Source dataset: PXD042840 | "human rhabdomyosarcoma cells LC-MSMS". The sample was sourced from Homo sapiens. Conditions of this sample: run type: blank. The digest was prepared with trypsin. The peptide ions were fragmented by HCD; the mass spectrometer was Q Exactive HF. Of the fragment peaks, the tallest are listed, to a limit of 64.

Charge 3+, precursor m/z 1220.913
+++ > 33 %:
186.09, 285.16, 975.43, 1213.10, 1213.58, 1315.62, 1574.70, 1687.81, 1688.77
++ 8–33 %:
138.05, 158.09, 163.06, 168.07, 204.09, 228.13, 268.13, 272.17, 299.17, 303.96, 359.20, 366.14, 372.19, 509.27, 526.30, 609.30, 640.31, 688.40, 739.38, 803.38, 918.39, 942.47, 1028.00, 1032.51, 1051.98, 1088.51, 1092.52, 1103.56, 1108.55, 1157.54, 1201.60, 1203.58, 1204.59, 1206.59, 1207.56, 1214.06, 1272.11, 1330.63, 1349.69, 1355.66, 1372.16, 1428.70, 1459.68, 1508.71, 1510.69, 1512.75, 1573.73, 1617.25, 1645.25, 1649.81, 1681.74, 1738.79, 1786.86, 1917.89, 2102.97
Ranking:
1. NAVSGSEC(cam)LLSMVEEGNPHHYFVATQDQNLSVK | 99%
Modified residues: carbamidomethylation on C8 | Monoisotopic mass: 3659.6984 Da | Share of listed intensity explained: 40% | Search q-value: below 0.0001 | Protein: rRNA-processing protein UTP23 homolog (UTP23, Q9BRU9) | Protein positions: 96-128 | Protein's organism: Homo sapiens | Precursor neutral mass: 3659.717 Da
Peak identities:
ion	m/z
b3	285.16
b2	186.09
y23++	1315.62
y30++	1688.77
a2	158.09
y24++	1372.16
b14-H2O	1459.68
y15	1786.86
y21++	1206.59
y9	1032.51
y6	688.40
y22++	1272.11
y26++	1508.71
y16++	942.47
b13-H2O	1330.63
y29++	1645.25
y25++	1428.70
y13	1512.75
b9	918.39
b4	372.19
y10	1103.56
b3-NH3	268.13
y12	1349.69
y18++	1028.00
y14	1649.81
y19++	1092.52